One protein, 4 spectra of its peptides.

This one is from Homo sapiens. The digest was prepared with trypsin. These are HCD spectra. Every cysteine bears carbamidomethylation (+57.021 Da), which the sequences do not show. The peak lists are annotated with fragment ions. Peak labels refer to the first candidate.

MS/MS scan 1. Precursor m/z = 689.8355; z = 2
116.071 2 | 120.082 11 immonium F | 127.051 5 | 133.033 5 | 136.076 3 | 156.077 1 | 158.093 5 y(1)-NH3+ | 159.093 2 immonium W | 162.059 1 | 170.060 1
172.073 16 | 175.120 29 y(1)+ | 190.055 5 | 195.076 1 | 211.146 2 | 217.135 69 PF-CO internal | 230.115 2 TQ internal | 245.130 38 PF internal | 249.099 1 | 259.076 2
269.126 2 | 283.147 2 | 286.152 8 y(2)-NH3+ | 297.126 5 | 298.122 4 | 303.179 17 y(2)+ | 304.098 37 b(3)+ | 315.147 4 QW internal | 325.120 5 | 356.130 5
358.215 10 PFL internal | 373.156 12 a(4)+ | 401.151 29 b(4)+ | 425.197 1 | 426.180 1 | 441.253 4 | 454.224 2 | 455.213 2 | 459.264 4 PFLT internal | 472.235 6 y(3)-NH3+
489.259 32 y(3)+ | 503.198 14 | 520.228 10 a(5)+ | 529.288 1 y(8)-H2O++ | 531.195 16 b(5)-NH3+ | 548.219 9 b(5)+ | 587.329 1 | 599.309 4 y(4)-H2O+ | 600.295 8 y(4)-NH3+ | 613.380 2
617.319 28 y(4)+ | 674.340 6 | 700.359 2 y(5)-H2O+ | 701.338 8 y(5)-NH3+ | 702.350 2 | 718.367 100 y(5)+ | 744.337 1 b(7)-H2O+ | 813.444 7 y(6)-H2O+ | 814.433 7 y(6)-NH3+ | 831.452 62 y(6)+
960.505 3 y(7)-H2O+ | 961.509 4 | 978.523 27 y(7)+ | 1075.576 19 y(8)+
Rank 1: MGN(deam)PFLTQWQR (confidence 0.99)

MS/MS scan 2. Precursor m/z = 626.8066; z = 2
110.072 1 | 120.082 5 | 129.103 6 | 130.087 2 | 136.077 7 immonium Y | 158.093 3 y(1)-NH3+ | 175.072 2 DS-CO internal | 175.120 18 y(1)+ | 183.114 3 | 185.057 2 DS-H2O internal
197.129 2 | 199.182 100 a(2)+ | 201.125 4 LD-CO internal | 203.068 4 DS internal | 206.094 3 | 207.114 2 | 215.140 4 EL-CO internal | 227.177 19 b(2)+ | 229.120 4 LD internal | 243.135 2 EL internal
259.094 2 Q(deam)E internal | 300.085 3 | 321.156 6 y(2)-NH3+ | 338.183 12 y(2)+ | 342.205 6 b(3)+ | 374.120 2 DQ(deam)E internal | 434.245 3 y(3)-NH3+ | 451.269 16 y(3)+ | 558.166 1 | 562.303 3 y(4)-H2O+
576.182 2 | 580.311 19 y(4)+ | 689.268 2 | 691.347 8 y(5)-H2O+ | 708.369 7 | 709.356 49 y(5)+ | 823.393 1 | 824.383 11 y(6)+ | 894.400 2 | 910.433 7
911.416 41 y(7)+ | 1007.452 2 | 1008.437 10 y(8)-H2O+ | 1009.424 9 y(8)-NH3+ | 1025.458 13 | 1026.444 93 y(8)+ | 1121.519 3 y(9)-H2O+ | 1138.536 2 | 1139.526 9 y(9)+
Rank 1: LLDSDQ(deam)ELYR (confidence 0.99)

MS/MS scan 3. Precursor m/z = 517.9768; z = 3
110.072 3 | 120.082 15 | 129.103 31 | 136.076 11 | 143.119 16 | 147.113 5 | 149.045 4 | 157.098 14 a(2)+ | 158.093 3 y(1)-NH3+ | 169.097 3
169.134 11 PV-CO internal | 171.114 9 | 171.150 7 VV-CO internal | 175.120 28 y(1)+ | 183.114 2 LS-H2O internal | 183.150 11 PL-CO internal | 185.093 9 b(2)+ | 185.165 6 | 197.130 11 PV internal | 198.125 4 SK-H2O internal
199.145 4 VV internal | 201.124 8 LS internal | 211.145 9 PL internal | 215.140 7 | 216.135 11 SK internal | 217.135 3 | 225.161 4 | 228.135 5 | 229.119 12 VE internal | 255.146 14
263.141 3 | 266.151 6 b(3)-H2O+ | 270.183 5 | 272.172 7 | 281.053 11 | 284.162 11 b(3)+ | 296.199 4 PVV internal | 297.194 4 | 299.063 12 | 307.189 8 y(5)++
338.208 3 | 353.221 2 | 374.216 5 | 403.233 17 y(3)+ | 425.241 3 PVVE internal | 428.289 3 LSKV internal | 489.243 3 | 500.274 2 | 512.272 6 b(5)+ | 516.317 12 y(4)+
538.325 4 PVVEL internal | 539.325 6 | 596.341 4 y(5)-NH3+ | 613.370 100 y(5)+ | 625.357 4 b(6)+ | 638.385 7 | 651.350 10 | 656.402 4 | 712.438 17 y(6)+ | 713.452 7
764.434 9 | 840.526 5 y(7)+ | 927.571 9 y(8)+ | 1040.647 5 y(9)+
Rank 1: SPVVELSKVPLVQ(deam)R (confidence 0.99)

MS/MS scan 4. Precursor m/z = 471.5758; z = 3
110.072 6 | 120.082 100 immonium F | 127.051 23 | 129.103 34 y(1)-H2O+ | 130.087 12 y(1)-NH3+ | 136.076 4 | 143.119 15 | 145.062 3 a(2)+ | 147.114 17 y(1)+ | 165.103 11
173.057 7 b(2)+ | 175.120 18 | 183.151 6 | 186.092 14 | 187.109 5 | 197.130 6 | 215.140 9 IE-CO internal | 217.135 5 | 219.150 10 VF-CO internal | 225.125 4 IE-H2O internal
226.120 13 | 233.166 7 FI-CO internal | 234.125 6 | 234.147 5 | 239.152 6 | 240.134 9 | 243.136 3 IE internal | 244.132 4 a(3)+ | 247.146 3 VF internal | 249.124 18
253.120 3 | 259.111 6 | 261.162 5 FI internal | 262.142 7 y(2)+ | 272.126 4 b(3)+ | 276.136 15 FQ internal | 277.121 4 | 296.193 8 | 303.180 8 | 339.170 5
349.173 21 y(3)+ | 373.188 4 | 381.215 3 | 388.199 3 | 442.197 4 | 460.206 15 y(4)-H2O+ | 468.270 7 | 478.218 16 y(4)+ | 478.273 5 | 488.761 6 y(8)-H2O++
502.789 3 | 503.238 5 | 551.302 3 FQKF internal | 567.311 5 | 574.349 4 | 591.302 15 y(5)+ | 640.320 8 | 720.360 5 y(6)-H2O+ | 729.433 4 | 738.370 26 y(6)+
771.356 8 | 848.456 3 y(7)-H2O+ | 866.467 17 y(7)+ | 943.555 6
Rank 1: GDVFQKFIESDK (confidence 0.99)

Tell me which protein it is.
Beta-adrenergic receptor kinase 1 (GRK2, P25098).

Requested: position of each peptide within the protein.
GDVFQKFIESDK (159-170), LLDSDQELYR (498-507), MGNPFLTQWQR (568-578), SPVVELSKVPLVQR (670-683).

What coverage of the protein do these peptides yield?
The covered part amounts to 47 of 689 residues (7%).